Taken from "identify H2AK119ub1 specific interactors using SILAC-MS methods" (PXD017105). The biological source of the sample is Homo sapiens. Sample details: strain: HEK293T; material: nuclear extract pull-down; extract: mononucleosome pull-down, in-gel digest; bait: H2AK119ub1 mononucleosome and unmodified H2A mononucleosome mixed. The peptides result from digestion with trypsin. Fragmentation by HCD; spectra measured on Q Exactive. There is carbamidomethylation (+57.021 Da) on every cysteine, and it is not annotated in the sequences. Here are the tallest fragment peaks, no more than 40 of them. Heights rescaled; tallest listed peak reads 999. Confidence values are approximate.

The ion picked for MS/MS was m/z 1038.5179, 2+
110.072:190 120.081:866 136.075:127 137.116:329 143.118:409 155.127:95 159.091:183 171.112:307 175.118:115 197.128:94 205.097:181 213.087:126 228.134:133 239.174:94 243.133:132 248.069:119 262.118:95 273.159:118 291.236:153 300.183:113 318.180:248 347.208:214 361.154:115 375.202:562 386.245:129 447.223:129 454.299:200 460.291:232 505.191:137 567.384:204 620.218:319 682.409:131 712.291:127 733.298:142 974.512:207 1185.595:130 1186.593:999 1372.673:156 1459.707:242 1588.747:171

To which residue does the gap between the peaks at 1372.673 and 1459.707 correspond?
A difference of 87.034 is observed; it matches serine (S), residue mass 87.032.

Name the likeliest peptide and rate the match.
GIFGIESWPDYEDIYK(+8)K(+8) (confident)

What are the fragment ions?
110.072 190 none
120.081 866 immonium F
136.075 127 immonium Y
137.116 329 y1-H2O
143.118 409 a2
155.127 95 y1
159.091 183 immonium W
171.112 307 b2
175.118 115 none
197.128 94 none
205.097 181 int. FG
213.087 126 int. PD
228.134 133 none
239.174 94 none
243.133 132 int. IE
248.069 119 none
262.118 95 none
273.159 118 none
291.236 153 y2
300.183 113 none
318.180 248 b3
347.208 214 a4
361.154 115 none
375.202 562 b4
386.245 129 none
447.223 129 int. FGIE
454.299 200 y3
460.291 232 none
505.191 137 int. PDYE
567.384 204 y4
620.218 319 int. PDYED
682.409 131 y5
712.291 127 none
733.298 142 int. PDYEDI
974.512 207 y7
1185.595 130 none
1186.593 999 y9
1372.673 156 y10
1459.707 242 y11
1588.747 171 y12

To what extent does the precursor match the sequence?
Expected m/z 1038.5184; deviation -0.5 ppm.

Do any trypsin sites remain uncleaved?
None.

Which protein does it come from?
TATA box-binding protein-associated factor RNA polymerase I subunit B (TAF1B, Q53T94), residues 264 to 280.

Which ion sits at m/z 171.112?
That's b2 at m/z 171.112, in other words the first 2 residues (GI), charge 1+.